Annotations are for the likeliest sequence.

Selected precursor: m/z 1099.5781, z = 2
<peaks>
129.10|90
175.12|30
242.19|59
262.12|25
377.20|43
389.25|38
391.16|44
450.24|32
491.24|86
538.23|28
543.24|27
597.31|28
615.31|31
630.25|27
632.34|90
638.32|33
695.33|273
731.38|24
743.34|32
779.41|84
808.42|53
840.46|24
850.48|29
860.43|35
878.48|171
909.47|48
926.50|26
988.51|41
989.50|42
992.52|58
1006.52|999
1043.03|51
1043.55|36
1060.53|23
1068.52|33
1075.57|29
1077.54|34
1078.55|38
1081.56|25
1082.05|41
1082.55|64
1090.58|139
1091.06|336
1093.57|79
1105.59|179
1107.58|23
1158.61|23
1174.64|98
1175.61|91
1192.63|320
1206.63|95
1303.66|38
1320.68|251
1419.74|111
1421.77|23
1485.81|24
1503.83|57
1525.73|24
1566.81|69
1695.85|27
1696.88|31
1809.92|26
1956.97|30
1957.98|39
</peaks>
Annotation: 1006.52 is y9+; 1091.06 is parent-NH3++; 1192.63 is b10+; 695.33 is y6+; 1320.68 is y12+; 1105.59 is y10+; 878.48 is b7+; 1090.58 is parent-H2O++; 1419.74 is y13+; 1174.64 is b10-H2O+; 1206.63 is y11+; 1175.61 is b10-NH3+; 632.34 is b5+; 129.10 is y1-H2O+; 491.24 is y4+; 779.41 is b6+; 1093.57 is b9+; 1566.81 is y14+; 242.19 is b2+; 992.52 is b8+; 1503.83 is b13+; 808.42 is y7+; 1043.03 is y18++; 909.47 is y8+; 391.16 is internal FNE; 377.20 is y3+; 989.50 is y9-NH3+; 988.51 is y9-H2O+; 1957.98 is y17+ isotope; 1303.66 is y12-NH3+; 389.25 is b3+; 638.32 is y5+; 615.31 is b5-NH3+; 1956.97 is y17+; 1075.57 is b9-H2O+; 850.48 is a7+; 538.23 is internal FNEF; 1695.85 is y15+; 1809.92 is y16+; 262.12 is internal FN; 1485.81 is b13-H2O+
Match: LKFNEFVNTVPTIGFNTEK
Chance of being right: 0.99
Also possible: none in contention
Modifications: none
Molecular formula: C102H156N24O30
Cleavages seen: 16 of 18
Measured neutral mass: 2197.142 Da
Residues the ladder does not order: T17-K19

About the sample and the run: Ions fragmented via HCD. Origin: chemical peptide synthesis.